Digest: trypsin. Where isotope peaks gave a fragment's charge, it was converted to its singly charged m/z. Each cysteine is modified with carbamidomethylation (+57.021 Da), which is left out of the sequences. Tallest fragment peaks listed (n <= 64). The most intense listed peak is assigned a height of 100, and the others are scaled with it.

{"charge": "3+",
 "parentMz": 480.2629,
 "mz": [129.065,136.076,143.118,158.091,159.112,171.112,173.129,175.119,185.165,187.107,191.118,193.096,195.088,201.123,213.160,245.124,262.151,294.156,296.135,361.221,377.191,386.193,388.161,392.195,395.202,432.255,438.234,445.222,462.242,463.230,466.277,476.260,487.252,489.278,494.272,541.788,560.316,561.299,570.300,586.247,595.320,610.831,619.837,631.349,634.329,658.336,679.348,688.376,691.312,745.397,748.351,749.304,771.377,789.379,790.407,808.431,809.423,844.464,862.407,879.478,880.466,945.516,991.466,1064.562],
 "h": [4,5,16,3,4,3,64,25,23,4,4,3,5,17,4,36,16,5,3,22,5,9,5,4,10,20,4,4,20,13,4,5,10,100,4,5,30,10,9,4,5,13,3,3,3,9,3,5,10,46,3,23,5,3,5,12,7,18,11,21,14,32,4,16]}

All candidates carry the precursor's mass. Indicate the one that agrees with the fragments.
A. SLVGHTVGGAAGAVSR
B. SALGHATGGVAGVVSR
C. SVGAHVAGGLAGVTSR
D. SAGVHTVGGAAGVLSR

A, peptide SLVGHTVGGAAGAVSR. Ion types: b and y; matched: 19 for A, 3 for B, 4 for C and 3 for D.

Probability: 0.99
Labelled peaks: internal GA = 129.065, internal AV-28 = 143.118, y1-17 = 158.091, internal VS-28 = 159.112, internal AV = 171.112, a2 = 173.129, y1 = 175.119, internal LV-28 = 185.165, internal VS = 187.107, internal GH = 195.088, b2 = 201.123, internal LV = 213.160, y2-17 = 245.124, y2 = 262.151, internal VGH = 294.156, internal GHT = 296.135, y3 = 361.221, internal VGHT = 395.202, y4 = 432.255, a5 = 466.277, b5-18 = 476.260, y5 = 489.278, b5 = 494.272, y12(2+) = 541.788, y6 = 560.316, y13-18(2+) = 561.299, y13(2+) = 570.300, b6 = 595.320, y14-18(2+) = 610.831, y14(2+) = 619.837, y7 = 631.349, y8 = 688.376, y9 = 745.397, b9 = 808.431, y10 = 844.464, b10 = 879.478, y11 = 945.516, y12-18 = 1064.562